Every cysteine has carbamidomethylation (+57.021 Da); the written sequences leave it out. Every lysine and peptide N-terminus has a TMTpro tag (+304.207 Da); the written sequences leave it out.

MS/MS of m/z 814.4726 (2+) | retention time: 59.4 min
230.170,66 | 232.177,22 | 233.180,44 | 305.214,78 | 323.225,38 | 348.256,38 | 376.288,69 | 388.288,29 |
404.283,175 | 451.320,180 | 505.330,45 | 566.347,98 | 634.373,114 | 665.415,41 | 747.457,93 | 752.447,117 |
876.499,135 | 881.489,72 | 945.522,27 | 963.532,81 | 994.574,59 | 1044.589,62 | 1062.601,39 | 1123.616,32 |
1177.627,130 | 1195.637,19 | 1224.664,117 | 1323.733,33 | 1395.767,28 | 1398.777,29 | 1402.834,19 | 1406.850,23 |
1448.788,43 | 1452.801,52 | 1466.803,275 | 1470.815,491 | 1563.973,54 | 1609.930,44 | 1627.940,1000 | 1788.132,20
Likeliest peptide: VTELESVDK
P(correct): 0.99
Modified residues: only the fixed ones | Calculated mass: 1626.9325 Da | Share of listed intensity explained: 67% | Bonds covered: 8 of 8 | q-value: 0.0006 | Species: Rattus norvegicus
Marked peaks:
305.214: intact tag
376.288: a1
404.283: b1
451.320: y1
505.330: b2
566.347: y2
634.373: b3
665.415: y3
747.457: b4
752.447: y4
876.499: b5
881.489: y5
945.522: b6-H2O
963.532: b6
994.574: y6
1044.589: b7-H2O
1062.601: b7
1123.616: y7
1177.627: b8
1224.664: y8
1627.940: precursor

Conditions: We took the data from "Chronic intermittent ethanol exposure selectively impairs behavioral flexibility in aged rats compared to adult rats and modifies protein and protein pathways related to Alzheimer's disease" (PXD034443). Source organism: Rattus norvegicus. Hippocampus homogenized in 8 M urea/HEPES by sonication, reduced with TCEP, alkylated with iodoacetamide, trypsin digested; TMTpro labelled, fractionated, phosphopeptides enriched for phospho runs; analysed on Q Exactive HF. Experimental condition: material: hippocampus; time: aged (70 weeks old at start); tmt mix: ethanol gavage and water gavage rats; fraction: 19. Enzyme used for proteolysis: trypsin. Analysis was carried out on Q Exactive HF.